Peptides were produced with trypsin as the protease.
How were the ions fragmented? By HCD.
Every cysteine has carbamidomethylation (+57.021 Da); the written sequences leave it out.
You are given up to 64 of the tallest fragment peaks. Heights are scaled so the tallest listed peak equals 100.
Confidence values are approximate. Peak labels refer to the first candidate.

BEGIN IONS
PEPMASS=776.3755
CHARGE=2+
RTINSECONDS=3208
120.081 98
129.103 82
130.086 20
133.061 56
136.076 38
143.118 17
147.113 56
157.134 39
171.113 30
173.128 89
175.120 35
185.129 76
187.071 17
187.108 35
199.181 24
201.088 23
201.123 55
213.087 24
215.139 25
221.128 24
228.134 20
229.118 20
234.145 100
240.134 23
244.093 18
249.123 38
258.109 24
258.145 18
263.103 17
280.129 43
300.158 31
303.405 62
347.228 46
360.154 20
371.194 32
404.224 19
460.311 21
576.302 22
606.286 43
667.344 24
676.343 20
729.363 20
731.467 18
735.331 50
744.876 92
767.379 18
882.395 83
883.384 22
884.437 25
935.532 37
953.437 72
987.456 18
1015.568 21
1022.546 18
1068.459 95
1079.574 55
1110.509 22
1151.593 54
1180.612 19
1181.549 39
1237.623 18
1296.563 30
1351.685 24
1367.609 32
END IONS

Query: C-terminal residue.
Arginine, symbol R.

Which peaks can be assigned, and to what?
175.120 -> y1 +R | 404.224 -> y3 +QT | 606.286 -> y5 +SD | 735.331 -> y6 +E | 882.395 -> y7 +F | 953.437 -> y8 +A | 1068.459 -> y9 +D | 1181.549 -> y10 +L | 1296.563 -> y11 +D | 1367.609 -> y12 +A | 185.129 -> b2 +IA | 371.194 -> b4 +AD | 157.134 -> a2 | 258.109 -> int AAD | 300.158 -> int ADL | 120.081 -> imm(F)

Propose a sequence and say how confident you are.
IAADLDAFESDQTR - 90%